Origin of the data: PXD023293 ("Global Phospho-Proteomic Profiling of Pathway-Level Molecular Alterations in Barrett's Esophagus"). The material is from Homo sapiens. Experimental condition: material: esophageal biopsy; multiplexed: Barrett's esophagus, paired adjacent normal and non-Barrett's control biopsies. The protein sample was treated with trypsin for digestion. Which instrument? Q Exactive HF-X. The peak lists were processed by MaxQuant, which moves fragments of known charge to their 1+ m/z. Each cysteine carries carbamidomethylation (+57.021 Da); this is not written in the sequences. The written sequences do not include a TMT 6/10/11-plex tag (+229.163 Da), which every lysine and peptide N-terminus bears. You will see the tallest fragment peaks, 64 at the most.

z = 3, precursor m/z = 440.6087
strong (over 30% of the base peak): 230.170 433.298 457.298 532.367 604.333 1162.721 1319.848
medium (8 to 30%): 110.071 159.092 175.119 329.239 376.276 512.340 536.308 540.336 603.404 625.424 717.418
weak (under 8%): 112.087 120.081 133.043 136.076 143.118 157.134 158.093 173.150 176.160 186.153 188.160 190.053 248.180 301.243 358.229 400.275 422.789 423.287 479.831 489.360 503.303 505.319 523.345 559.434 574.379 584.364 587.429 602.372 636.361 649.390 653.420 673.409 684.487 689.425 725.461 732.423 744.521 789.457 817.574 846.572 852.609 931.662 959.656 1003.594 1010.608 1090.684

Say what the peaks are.
376.28 -> y1+ | 433.30 -> y2+ | 532.37 -> y3+ | 603.40 -> y4+ | 329.24 -> b1+ | 400.28 -> b2+ | 457.30 -> b3+ | 604.33 -> b4+ | 717.42 -> b5+ | 540.34 -> b4-CH4SO+ | 653.42 -> b5-CH4SO+ | 301.24 -> a1+ | 689.43 -> a5+ | 230.17 -> whole tag

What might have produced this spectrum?
* VAGM[Oxidation]LAVGK [99%]

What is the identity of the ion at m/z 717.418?
At m/z 717.418: b5+, corresponding to the first 5 residues (VAGML), charge 1+.